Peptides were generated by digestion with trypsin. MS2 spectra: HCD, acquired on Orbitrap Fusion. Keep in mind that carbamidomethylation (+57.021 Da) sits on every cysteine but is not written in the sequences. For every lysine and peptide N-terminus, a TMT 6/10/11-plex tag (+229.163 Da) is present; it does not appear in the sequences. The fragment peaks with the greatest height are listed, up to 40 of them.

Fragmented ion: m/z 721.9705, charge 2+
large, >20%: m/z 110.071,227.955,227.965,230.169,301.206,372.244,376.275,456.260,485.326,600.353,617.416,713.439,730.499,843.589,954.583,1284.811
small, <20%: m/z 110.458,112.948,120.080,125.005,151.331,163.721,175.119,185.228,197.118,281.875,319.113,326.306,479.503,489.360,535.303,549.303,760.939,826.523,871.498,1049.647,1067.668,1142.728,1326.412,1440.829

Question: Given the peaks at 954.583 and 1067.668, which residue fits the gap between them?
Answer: The gap comes to 113.085. The residue that fits is leucine or isoleucine (L/I), residue mass 113.084.

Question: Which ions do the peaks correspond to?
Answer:
- cleaved tag, 230.169
- b1, 301.206
- b2, 372.244
- y1, 376.275
- b3, 485.326
- y2, 489.360
- b4, 600.353
- y3, 617.416
- b5, 713.439
- y4, 730.499
- b6, 826.523
- y5, 843.589
- b7, 954.583
- b8-H2O, 1049.647
- b8, 1067.668
- y8, 1142.728

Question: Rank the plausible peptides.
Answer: AALDLIQLK (99%)

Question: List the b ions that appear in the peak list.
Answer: b1, b2, b3, b4, b5, b6, b7 and b8.

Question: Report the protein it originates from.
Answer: Conserved oligomeric Golgi complex subunit 2 (Cog2, Q9VF78), residues 172 to 180.

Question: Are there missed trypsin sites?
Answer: No missed cleavages.

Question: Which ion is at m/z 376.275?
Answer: The peak at m/z 376.275 belongs to y1, i.e. the last residue (K), charge 1+.